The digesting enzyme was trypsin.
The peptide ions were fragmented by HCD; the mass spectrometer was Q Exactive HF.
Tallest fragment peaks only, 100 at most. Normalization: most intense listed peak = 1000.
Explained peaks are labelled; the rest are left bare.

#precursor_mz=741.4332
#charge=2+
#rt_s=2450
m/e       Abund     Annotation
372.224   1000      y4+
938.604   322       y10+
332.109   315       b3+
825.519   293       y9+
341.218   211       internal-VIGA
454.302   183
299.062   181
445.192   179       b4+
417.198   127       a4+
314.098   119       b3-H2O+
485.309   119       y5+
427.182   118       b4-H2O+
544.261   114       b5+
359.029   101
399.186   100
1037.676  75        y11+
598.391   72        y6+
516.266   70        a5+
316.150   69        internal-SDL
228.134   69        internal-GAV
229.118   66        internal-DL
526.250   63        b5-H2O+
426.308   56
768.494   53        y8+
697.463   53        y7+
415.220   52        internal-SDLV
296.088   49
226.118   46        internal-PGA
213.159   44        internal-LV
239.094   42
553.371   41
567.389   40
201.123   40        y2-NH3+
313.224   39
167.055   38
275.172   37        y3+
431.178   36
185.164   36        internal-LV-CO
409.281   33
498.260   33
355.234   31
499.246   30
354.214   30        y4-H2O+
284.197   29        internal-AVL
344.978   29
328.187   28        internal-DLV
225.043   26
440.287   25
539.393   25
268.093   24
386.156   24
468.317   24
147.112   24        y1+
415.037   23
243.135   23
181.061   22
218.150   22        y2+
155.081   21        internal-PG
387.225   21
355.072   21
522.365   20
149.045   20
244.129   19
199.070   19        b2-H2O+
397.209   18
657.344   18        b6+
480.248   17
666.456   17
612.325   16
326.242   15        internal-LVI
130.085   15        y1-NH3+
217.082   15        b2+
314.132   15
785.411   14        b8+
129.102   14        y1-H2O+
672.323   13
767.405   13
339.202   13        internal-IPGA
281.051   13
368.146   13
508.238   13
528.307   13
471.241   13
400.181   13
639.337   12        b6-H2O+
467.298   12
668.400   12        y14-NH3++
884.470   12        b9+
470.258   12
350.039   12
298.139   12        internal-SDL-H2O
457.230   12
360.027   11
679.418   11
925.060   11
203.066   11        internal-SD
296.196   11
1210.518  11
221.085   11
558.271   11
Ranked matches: {"ESDLVIGAVLIPGAK": "99%"}
Precursor mass error: +1.2 ppm; Bond coverage: 13 of 14; Measured neutral mass: 1480.852 Da; Order taken from the database: E1-S2